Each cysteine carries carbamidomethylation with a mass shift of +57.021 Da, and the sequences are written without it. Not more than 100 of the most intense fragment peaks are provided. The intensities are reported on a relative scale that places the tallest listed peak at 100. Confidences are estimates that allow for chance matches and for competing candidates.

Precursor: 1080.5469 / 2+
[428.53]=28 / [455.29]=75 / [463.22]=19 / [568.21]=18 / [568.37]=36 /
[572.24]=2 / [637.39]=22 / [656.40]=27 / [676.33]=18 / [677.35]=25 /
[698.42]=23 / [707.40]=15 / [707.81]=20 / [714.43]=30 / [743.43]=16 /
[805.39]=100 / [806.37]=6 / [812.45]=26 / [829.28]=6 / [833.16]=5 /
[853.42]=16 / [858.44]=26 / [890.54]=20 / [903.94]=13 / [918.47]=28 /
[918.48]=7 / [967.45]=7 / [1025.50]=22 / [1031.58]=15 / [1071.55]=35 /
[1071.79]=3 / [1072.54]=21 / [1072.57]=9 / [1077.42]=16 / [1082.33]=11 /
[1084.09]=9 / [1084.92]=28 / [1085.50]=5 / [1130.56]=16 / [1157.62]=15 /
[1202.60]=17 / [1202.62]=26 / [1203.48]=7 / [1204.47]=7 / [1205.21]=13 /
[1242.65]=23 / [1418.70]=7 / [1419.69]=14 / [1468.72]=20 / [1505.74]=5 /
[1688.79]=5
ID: ILEVLSSSEGNILEDETAIK (confidence 90%)
Mods: none
Molecular formula: C93H158N22O36
Monoisotopic mass: 2159.1209 Da
Precursor error: -19.3 ppm
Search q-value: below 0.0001
Measured neutral mass: 2159.079 Da
Order taken from the database: I1-V4, S8-E9, G10-N11, E14-K20
What each peak is: 455.29 -> b4, 568.37 -> b5, 637.39 -> b6-18, 805.39 -> y7, 853.42 -> y16^2, 918.48 -> y8, 1031.58 -> y9, 1071.55 -> parent-18^2, 1202.62 -> y11, 1242.65 -> b12, 1418.70 -> y13, 1505.74 -> y14

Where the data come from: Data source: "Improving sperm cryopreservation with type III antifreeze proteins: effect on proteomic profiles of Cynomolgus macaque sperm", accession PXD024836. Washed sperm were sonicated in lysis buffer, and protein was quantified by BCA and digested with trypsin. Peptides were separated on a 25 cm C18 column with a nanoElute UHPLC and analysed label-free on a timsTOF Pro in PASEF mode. Sample conditions: organism: Macaca fascicularis; material: sperm. Proteins were proteolysed with trypsin. Tandem mass spectra were obtained on timsTOF Pro.